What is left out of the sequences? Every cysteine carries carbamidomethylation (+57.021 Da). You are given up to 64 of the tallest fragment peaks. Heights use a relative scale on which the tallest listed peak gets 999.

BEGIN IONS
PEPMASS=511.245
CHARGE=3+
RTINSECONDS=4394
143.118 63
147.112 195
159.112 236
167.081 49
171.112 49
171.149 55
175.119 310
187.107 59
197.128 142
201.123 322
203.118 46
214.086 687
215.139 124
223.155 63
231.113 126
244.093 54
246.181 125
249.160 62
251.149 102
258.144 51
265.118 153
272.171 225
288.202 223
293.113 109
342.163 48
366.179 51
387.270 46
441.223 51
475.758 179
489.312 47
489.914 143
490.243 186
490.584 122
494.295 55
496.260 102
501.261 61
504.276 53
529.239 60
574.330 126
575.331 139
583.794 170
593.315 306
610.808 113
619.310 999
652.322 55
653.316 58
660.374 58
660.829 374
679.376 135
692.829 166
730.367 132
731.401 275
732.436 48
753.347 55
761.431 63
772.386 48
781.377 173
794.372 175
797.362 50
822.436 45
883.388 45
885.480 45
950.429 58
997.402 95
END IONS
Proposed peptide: FM(+15.99)ATDRDYEVLR
Estimated confidence: 99%
Chemical formula: C66H102N18O22S | Share of listed intensity explained: 32% | Backbone bonds with an ion: 8 of 11 | Source protein: Elongation factor 4 (lepA, P60930) | Order not fixed by the main ion series: T4-D5, R6-D7, Y8-E9
Fragment ions: 175.119 [y1] | 231.113 [b2-CH4SO] | 288.202 [y2] | 387.270 [y3] | 475.758 [y7^2+] | 489.914 [p-CH4SO^3+] | 583.794 [y9^2+] | 619.310 [y10^2+] | 660.829 [y11-CH4SO^2+] | 679.376 [y5] | 692.829 [y11^2+]

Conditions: Proteins were cut into peptides with trypsin. Ion dissociation was performed by HCD.